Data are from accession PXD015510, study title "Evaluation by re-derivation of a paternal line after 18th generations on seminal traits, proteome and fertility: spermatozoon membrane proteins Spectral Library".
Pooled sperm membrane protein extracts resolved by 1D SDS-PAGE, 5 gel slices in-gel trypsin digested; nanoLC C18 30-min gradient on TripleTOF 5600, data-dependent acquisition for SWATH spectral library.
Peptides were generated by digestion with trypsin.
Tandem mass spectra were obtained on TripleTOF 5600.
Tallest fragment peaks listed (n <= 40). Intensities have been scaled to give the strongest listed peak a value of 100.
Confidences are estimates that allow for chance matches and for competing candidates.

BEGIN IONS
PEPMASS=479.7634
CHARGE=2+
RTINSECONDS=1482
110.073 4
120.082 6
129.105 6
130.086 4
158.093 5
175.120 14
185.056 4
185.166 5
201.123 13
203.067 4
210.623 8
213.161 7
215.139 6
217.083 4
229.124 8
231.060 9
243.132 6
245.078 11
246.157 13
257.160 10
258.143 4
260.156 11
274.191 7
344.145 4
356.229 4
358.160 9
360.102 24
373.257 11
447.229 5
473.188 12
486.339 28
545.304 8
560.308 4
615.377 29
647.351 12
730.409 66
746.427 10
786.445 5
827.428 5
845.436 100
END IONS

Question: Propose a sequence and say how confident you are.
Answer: IDDELVVR - near certain

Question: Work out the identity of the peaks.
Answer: 158.093 = y1-NH3; 175.120 = y1; 185.166 = internal LV-CO; 201.123 = a2; 203.067 = internal DD-CO; 213.161 = internal LV; 215.139 = internal EL-CO; 217.083 = internal DE-CO; 231.060 = internal DD; 243.132 = internal EL; 245.078 = internal DE; 257.160 = y2-NH3; 274.191 = y2; 344.145 = b3; 356.229 = y3-NH3; 358.160 = internal DEL; 360.102 = internal DDE; 373.257 = y3; 473.188 = b4; 486.339 = y4; 615.377 = y5; 730.409 = y6; 827.428 = y7-H2O; 845.436 = y7

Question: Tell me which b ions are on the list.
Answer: b3 and b4.

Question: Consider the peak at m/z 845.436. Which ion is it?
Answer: Peak at m/z 845.436, assigned y7: the last 7 residues (DDELVVR), charge 1+.

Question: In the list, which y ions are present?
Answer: y1, y2, y3, y4, y5, y6 and y7.

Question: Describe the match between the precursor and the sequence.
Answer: Expected m/z 479.7638; deviation -0.9 ppm.